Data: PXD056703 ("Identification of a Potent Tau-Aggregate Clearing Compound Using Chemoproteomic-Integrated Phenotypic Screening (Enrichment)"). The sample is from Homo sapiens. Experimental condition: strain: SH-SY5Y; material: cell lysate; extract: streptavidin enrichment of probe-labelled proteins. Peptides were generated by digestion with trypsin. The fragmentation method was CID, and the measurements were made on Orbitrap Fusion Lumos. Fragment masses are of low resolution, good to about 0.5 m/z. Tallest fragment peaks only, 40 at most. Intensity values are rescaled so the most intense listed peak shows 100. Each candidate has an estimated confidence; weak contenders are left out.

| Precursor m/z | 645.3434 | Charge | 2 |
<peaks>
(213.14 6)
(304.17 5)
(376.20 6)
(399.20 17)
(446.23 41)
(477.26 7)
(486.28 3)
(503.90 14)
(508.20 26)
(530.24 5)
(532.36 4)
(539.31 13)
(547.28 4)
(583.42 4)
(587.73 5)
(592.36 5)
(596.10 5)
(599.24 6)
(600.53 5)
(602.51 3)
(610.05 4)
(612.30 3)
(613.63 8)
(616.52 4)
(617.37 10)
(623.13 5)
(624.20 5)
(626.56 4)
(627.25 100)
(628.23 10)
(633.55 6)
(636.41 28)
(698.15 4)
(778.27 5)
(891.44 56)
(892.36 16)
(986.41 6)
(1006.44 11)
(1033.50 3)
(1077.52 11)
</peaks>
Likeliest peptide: VLADPSDDTK[+229.1629]
Match probability: 0.99
Close rivals: none
Theoretical neutral mass: 1288.6714 Da
Precursor mass error: +0.7 ppm
Matched intensity: 50%
Bonds covered: 7 of 9
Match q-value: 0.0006
Neutral mass: 1288.672 Da
Explained peaks:
b2: 213.14
y1: 376.20
b4: 399.20
y6 2+: 446.23
y2: 477.26
y7 2+: 503.90
y8-H2O 2+: 530.24
y8 2+: 539.31
b6: 583.42
y3: 592.36
precursor-H2O 2+: 636.41
y6: 891.44
y6 isotope: 892.36
y7: 1006.44
y8: 1077.52